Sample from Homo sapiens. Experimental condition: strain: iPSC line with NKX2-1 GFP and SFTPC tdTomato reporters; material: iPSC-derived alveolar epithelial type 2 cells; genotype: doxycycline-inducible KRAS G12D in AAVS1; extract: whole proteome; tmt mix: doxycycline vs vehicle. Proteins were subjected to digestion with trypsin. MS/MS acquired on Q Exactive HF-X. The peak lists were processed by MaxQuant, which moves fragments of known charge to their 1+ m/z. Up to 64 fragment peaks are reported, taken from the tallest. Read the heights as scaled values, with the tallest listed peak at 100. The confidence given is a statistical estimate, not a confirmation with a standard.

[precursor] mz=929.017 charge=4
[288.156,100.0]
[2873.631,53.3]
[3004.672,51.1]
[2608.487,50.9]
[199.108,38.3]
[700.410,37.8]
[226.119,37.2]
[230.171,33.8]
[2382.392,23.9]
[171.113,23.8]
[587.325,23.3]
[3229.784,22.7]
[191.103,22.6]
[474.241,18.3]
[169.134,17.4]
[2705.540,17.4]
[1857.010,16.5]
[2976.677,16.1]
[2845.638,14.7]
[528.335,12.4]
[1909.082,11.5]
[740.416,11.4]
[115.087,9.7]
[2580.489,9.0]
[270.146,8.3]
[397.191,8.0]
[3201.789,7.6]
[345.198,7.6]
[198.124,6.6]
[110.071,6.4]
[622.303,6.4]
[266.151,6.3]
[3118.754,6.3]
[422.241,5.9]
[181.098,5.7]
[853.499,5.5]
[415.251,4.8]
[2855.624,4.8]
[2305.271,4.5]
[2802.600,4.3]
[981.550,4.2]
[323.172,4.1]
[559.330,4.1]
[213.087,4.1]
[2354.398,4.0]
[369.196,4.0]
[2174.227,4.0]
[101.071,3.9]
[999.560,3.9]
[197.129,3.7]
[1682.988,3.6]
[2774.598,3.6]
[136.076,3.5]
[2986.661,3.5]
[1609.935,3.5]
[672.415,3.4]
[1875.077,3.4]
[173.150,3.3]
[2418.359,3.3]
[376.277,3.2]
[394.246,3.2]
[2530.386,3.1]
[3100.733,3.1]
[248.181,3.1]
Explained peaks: y2 +TA 191.103, y3 +P 288.156, b1 +[TMT6plex]-D 345.198, b2 +E 474.241, b3 +I 587.325, b4 +L 700.410, b7 +PTT 999.560, b16 2382.392, b18 +PE 2608.487, b19 +P 2705.540, b20 +P 2802.600, b21 +A 2873.631, b22 +M 3004.672, b24 +PQ 3229.784, y3-H2O 270.146, b7-H2O 981.550, b21-H2O 2855.624, b22-H2O 2986.661, a3 559.330, a4 672.415, a16 2354.398, a18 2580.489, a20 2774.598, a21 2845.638, a22 2976.677, a24 3201.789, internal-PV-CO 169.134, internal-PT-CO 171.113, internal-PT-H2O 181.098, internal-PV 197.129, internal-PQ-CO 198.124, internal-PT 199.108, internal-PQ 226.119, internal-PPA 266.151, internal-PQP 323.172, internal-PPAM 397.191, internal-PQPV 422.241, internal-PPAMPQ 622.303, imm. Q 101.071, cleaved tag 230.171
Possible identities:
- [TMT6plex]-DEILPTTPISEQK[TMT6plex]GGK[TMT6plex]PEPPAMPQPVPTA (confident)
Modifications: a TMT 6/10/11-plex tag on the N-terminus, a TMT 6/10/11-plex tag on K13 and a TMT 6/10/11-plex tag on K16
Elemental formula: C158[13C]12H277N36[15N]3O50S
Theoretical neutral mass: 3712.0366 Da
Matched intensity: 84%
Backbone bonds with an ion: 14 of 28
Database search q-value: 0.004
Protein match: Small ribosomal subunit protein uS3 (RPS3, P23396)
Taxon: Homo sapiens
Order not fixed by the main ion series: P5-T7, P8-K16, P17-E18, P23-Q24, P25-V26, T28-A29